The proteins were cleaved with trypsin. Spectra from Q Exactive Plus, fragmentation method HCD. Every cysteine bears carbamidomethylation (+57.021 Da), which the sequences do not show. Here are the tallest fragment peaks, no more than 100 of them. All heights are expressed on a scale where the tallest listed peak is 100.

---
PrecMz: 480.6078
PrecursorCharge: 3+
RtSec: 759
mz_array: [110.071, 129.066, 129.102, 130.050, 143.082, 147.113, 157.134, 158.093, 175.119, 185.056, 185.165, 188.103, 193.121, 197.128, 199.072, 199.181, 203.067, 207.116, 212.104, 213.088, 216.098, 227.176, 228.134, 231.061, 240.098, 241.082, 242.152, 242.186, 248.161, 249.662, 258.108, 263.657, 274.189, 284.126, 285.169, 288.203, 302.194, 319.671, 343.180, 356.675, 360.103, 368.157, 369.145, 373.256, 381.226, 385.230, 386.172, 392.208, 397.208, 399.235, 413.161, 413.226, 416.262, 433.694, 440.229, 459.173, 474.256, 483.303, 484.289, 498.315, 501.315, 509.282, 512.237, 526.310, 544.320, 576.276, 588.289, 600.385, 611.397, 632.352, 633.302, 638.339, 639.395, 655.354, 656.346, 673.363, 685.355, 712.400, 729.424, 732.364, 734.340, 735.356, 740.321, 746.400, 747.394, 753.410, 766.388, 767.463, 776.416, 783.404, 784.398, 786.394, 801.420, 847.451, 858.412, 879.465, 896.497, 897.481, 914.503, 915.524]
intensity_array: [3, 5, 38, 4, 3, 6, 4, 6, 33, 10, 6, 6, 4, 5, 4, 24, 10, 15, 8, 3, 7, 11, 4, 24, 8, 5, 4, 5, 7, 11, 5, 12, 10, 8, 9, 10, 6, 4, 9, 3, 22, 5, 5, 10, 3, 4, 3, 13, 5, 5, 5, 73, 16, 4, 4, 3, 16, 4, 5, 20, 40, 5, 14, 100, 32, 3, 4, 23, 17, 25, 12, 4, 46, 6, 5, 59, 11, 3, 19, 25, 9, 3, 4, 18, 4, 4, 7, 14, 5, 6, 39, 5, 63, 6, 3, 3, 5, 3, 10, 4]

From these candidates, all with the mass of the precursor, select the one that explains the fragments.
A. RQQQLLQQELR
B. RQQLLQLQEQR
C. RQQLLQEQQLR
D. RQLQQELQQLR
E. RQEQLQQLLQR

C fits best.

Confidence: firm
Matched peaks:
| m/z | ion |
|---|---|
| 158.093 | y1-NH3 |
| 175.119 | y1 |
| 199.181 | int LL-CO |
| 207.116 | b3^2 |
| 227.176 | int LL |
| 240.098 | int QE-H2O |
| 242.152 | int QL |
| 258.108 | int QE |
| 263.657 | b4^2 |
| 285.169 | b2 |
| 288.203 | y2 |
| 385.230 | a3 |
| 392.208 | y6-H2O^2 |
| 399.235 | y3-NH3 |
| 413.226 | b3 |
| 416.262 | y3 |
| 498.315 | a4 |
| 509.282 | b4-NH3 |
| 526.310 | b4 |
| 544.320 | y4 |
| 611.397 | a5 |
| 639.395 | b5 |
| 655.354 | y5-H2O |
| 673.363 | y5 |
| 783.404 | y6-H2O |
| 784.398 | y6-NH3 |
| 801.420 | y6 |
| 879.465 | b7-NH3 |
| 896.497 | b7 |
| 897.481 | y7-NH3 |
| 914.503 | y7 |